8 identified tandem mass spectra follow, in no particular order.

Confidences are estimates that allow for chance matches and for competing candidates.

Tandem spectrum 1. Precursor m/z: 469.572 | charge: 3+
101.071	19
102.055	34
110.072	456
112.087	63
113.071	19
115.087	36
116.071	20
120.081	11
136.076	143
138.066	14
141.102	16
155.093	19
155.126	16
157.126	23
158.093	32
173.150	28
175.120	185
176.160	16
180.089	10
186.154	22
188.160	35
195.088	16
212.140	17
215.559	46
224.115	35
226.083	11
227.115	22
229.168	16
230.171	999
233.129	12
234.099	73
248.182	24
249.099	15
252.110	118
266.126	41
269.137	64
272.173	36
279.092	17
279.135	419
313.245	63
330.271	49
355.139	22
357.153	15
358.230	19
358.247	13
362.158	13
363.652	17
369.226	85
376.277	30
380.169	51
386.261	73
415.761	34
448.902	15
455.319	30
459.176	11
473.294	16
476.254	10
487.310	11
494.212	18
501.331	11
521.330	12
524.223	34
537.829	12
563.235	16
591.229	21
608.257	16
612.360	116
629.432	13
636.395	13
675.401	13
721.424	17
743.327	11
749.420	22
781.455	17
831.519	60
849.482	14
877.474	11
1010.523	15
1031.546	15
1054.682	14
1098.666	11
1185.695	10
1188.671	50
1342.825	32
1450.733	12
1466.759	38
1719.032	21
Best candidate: GGHQNNYK(tmt)PY
Posterior probability: 99%
Modified residues: a TMT 6/10/11-plex tag on K8 | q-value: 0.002 | From protein: Heterogeneous nuclear ribonucleoprotein A/B (HNRNPAB, Q99729) | Order not shown by the fragments: G1-H3, P9-Y10
Peaks accounted for: {"y2": 279.135, "y3": 636.395, "b3": 252.110, "b4": 380.169, "b5": 494.212, "b6": 608.257, "y6-NH3": 1010.523, "b3-H2O": 234.099, "b4-H2O": 362.158, "b6-NH3": 591.229, "a3": 224.115, "int(QNN)": 357.153, "int(NNYK(tmt))": 749.420, "Q immonium": 101.071, "H immonium": 110.072, "Y immonium": 136.076, "whole tag": 230.171}

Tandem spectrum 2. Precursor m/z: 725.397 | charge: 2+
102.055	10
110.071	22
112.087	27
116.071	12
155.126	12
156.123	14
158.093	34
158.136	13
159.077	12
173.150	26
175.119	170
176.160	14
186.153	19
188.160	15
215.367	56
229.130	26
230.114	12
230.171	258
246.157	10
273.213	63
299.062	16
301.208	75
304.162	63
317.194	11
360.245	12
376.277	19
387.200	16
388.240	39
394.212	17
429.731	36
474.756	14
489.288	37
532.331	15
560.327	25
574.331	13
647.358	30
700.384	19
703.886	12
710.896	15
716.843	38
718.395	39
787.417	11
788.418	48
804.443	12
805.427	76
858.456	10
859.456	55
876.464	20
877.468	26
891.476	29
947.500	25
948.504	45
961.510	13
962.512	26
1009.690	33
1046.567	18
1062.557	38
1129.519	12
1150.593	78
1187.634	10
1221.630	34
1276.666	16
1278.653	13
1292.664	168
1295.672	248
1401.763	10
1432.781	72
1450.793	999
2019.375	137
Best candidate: (tmt)-ASTASASAAVSAAR
Posterior probability: 99%
Modified residues: a TMT 6/10/11-plex tag on the N-terminus | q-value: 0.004 | From protein: Serine/threonine-protein kinase MARK2 (MARK2, Q7KZI7) | Order not shown by the fragments: none
Peaks accounted for: {"y1": 175.119, "y2": 246.157, "y3": 317.194, "y6": 574.331, "y11": 961.510, "y12": 1062.557, "b1": 301.208, "b2": 388.240, "b3": 489.288, "b4": 560.327, "b5": 647.358, "b6": 718.395, "b7": 805.427, "b8": 876.464, "b9": 947.500, "b10": 1046.567, "y1-NH3": 158.093, "y2-NH3": 229.130, "y4-NH3": 387.200, "b6-H2O": 700.384, "b7-H2O": 787.417, "b8-H2O": 858.456, "a1": 273.213, "a2": 360.245, "a4": 532.331, "int(ASA)": 230.114, "R-NH3 immonium": 112.087, "whole tag": 230.171}

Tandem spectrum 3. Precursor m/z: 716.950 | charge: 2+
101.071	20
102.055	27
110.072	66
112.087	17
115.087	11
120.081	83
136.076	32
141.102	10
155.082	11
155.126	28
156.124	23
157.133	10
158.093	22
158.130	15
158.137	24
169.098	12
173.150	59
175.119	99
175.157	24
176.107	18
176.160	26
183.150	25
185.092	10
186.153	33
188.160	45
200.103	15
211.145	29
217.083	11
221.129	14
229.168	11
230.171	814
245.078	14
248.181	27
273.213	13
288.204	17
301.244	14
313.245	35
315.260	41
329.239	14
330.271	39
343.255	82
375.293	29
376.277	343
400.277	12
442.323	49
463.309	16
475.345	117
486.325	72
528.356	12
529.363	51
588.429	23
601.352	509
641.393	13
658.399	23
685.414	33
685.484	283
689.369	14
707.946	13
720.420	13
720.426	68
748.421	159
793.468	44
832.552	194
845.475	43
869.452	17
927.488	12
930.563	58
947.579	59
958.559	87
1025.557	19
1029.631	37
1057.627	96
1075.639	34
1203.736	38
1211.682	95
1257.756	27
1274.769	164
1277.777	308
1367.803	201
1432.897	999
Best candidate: K(tmt)QDFPLVK(tmt)
Posterior probability: 95%
Modified residues: a TMT 6/10/11-plex tag on K1 and a TMT 6/10/11-plex tag on K8 | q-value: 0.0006 | From protein: V-type proton ATPase subunit E 1 (ATP6V1E1, P36543) | Order not shown by the fragments: none
Peaks accounted for: {"y1": 376.277, "y2": 475.345, "y3": 588.429, "y4": 685.484, "y5": 832.552, "y6": 947.579, "y7": 1075.639, "b2": 486.325, "b3": 601.352, "b4": 748.421, "b5": 845.475, "b6": 958.559, "b7": 1057.627, "a1": 330.271, "a4": 720.426, "a6": 930.563, "a7": 1029.631, "parent-H2O²⁺": 707.946, "parent": 1432.897, "Q immonium": 101.071, "F immonium": 120.081, "whole tag": 230.171}

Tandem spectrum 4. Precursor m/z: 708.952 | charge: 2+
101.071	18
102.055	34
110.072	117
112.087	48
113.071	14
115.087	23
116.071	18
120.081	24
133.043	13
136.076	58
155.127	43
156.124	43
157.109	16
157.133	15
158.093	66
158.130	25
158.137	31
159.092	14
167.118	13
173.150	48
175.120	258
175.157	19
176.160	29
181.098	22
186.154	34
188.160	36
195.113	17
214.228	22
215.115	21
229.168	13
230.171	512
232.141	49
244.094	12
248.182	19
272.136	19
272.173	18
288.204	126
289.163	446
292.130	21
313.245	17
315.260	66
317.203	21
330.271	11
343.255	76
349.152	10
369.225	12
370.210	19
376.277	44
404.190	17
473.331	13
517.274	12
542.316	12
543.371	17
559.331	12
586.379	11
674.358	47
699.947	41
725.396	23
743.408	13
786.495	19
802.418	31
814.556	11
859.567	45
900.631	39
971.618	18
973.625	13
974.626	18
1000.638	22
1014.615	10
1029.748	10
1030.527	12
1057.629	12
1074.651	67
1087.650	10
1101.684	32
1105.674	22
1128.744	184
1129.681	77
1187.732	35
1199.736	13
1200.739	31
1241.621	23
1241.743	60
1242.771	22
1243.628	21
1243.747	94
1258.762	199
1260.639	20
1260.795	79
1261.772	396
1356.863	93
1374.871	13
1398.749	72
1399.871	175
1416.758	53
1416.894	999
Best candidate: (tmt)-LSLK(tmt)LN(deam)GGR
Posterior probability: 99%
Modified residues: a TMT 6/10/11-plex tag on the N-terminus, a TMT 6/10/11-plex tag on K4 and deamidation on N6 | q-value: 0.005 | From protein: Small nuclear ribonucleoprotein G (SNRPG, P62308) | Order not shown by the fragments: S2-L3
Peaks accounted for: {"y1": 175.120, "y2": 232.141, "y3": 289.163, "y4": 404.190, "y5": 517.274, "y8": 1074.651, "b1": 343.255, "b3": 543.371, "b4": 900.631, "b6": 1128.744, "y1-H2O": 157.109, "y1-NH3": 158.093, "y2-NH3": 215.115, "y3-NH3": 272.136, "y8-NH3": 1057.629, "a1": 315.260, "parent-H2O²⁺": 699.947, "parent": 1416.894, "int(K(tmt)LN(deam))": 586.379, "R-NH3 immonium": 112.087, "whole tag": 230.171}

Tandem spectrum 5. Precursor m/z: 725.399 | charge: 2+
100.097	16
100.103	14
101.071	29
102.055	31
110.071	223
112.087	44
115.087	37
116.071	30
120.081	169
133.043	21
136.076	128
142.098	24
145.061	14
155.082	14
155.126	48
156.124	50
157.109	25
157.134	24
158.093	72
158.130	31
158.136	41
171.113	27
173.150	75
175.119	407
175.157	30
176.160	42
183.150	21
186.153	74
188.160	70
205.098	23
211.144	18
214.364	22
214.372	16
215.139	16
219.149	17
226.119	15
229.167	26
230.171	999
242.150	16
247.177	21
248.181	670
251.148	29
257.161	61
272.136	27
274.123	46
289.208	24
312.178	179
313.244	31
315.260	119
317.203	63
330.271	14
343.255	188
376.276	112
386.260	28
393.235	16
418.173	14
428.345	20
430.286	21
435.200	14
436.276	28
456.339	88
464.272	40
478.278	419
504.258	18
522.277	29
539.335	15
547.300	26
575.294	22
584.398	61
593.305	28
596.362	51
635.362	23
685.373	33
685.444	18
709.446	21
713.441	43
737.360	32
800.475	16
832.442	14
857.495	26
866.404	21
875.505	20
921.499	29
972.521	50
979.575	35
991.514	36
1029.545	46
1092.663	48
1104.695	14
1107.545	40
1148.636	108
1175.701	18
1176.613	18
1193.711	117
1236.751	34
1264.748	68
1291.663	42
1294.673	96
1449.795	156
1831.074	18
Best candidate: (tmt)-LLQESGN(deam)GFVR
Posterior probability: 99%
Modified residues: a TMT 6/10/11-plex tag on the N-terminus and deamidation on N7 | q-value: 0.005 | From protein: 1-phosphatidylinositol 4,5-bisphosphate phosphodiesterase delta-1 (PLCD1, P51178) | Order not shown by the fragments: none
Peaks accounted for: {"y1": 175.119, "y4": 478.278, "y5": 593.305, "y7": 737.360, "y8": 866.404, "y10": 1107.545, "b1": 343.255, "b2": 456.339, "b3": 584.398, "b4": 713.441, "b5": 800.475, "b6": 857.495, "b7": 972.521, "b8": 1029.545, "b9": 1176.613, "y1-H2O": 157.109, "y1-NH3": 158.093, "y2-NH3": 257.161, "a1": 315.260, "a2": 428.345, "a4": 685.444, "parent": 1449.795, "Q immonium": 101.071, "E immonium": 102.055, "R-NH3 immonium": 112.087, "F immonium": 120.081, "whole tag": 230.171}

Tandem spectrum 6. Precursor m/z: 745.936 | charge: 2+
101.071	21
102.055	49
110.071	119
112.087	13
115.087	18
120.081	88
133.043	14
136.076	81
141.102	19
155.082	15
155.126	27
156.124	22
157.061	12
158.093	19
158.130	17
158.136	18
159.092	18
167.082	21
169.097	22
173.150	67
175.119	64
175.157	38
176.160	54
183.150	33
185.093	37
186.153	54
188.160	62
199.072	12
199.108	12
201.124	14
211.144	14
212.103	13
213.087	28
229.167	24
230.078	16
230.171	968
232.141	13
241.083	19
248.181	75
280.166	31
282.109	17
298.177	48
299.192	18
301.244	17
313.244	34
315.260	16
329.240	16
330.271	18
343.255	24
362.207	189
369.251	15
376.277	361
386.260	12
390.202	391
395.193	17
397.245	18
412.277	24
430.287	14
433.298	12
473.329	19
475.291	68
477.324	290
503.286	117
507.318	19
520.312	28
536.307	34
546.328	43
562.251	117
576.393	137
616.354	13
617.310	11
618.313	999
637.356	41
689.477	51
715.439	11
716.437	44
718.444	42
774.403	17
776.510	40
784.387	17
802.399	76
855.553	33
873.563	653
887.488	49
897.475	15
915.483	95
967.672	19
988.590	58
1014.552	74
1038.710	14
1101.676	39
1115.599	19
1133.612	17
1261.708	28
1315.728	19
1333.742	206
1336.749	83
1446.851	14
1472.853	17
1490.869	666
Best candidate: (tmt)-C(cam)LDPSLVTK(tmt)
Posterior probability: 99%
Modified residues: a TMT 6/10/11-plex tag on the N-terminus, carbamidomethylation on C1 and a TMT 6/10/11-plex tag on K9 | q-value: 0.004 | From protein: Signal recognition particle subunit SRP68 (SRP68, Q9UHB9) | Order not shown by the fragments: none
Peaks accounted for: {"y1": 376.277, "y2": 477.324, "y3": 576.393, "y4": 689.477, "y5": 776.510, "y6": 873.563, "y7": 988.590, "y8": 1101.676, "b1": 390.202, "b2": 503.286, "b3": 618.313, "b5": 802.399, "b6": 915.483, "b7": 1014.552, "b8": 1115.599, "y6-H2O": 855.553, "b5-H2O": 784.387, "b6-H2O": 897.475, "a1": 362.207, "a2": 475.291, "a5": 774.403, "a6": 887.488, "parent": 1490.869, "int(PS-H2O)": 167.082, "int(PS)": 185.093, "int(SL)": 201.124, "int(DP)": 213.087, "int(PSL-H2O)": 280.166, "int(PSL)": 298.177, "int(PSLV)": 397.245, "C(cam) immonium": 133.043, "whole tag": 230.171}

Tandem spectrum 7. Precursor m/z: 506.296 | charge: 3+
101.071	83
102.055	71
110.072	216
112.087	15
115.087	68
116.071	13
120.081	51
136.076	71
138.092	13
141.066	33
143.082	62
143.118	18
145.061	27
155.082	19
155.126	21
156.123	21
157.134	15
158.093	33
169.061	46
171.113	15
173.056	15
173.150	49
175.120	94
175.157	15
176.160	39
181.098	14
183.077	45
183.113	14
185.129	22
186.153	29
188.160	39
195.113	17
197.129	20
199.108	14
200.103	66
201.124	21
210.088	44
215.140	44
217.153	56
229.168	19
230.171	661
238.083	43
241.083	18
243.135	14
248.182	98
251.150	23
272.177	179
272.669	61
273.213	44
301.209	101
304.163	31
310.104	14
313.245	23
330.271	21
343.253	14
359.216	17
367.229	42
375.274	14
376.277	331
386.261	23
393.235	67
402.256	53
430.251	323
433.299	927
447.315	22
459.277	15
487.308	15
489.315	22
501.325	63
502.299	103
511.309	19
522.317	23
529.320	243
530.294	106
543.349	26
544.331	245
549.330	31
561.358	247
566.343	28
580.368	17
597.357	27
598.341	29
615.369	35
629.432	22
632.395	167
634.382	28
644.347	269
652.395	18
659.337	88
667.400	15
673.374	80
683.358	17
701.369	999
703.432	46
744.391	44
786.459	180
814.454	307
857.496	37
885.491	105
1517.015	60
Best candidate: (tmt)-AEVN(deam)GLAAQGK(tmt)
Posterior probability: 99%
Modified residues: a TMT 6/10/11-plex tag on the N-terminus, deamidation on N4 and a TMT 6/10/11-plex tag on K11 | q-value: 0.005 | From protein: Fructose-bisphosphate aldolase C (ALDOC, P09972) | Order not shown by the fragments: none
Peaks accounted for: {"y1": 376.277, "y2": 433.299, "y2²⁺": 217.153, "y3": 561.358, "y4": 632.395, "y5": 703.432, "b1": 301.209, "b2": 430.251, "b3": 529.320, "b4": 644.347, "b5": 701.369, "b6": 814.454, "b7": 885.491, "y3-H2O": 543.349, "y3-NH3": 544.331, "y3-NH3²⁺": 272.669, "y4-NH3": 615.369, "b3-H2O": 511.309, "b5-H2O": 683.358, "a1": 273.213, "a2": 402.256, "a3": 501.325, "a5": 673.374, "a6": 786.459, "a7": 857.496, "int(AA-CO)": 115.087, "int(AA)": 143.082, "int(GL-CO)": 143.118, "int(N(deam)G-CO)": 145.061, "int(LA-CO)": 157.134, "int(GL)": 171.113, "int(N(deam)G)": 173.056, "int(LA)": 185.129, "int(AQ)": 200.103, "Q immonium": 101.071, "E immonium": 102.055, "whole tag": 230.171}

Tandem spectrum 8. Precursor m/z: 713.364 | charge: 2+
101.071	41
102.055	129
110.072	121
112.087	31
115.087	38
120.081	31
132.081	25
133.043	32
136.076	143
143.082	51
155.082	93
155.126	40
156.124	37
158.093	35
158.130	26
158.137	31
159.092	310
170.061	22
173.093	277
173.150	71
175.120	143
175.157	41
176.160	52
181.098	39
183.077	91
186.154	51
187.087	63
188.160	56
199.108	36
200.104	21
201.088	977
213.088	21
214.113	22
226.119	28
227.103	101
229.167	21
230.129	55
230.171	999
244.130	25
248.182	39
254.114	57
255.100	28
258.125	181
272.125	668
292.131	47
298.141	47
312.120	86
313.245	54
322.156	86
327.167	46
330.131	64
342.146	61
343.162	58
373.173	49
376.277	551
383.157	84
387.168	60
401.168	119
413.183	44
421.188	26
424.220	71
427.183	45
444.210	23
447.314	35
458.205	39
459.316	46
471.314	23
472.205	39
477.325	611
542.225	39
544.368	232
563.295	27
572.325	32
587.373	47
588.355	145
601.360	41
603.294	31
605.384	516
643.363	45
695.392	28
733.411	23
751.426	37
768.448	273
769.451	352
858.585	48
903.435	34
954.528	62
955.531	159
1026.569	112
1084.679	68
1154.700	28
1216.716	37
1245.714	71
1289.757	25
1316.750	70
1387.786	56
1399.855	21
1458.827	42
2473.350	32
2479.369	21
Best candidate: AEAEAWYQTK(tmt)
Posterior probability: 99%
Modified residues: a TMT 6/10/11-plex tag on K10 | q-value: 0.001 | Order not shown by the fragments: A1-E2
Peaks accounted for: {"y1": 376.277, "y2": 477.325, "y3": 605.384, "y4": 768.448, "y5": 954.528, "b2": 201.088, "b3": 272.125, "b4": 401.168, "b5": 472.205, "y2-H2O": 459.316, "y3-H2O": 587.373, "y3-NH3": 588.355, "y4-NH3": 751.426, "b2-H2O": 183.077, "b3-H2O": 254.114, "b4-H2O": 383.157, "a2": 173.093, "a3": 244.130, "a4": 373.173, "a5": 444.210, "int(AW-CO)": 230.129, "int(AW)": 258.125, "int(YQ)": 292.131, "int(EAE-H2O)": 312.120, "int(EAE)": 330.131, "int(EAW)": 387.168, "int(AWY)": 421.188, "int(AEAW)": 458.205, "Q immonium": 101.071, "E immonium": 102.055, "Y immonium": 136.076, "W immonium": 159.092, "whole tag": 230.171}

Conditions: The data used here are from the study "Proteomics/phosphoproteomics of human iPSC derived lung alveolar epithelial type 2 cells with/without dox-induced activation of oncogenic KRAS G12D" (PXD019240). Species: Homo sapiens. The enzyme used for digestion was trypsin. MS instrument: Q Exactive HF-X. Fragment peaks have been charge-reduced to 1+ wherever their charge could be determined.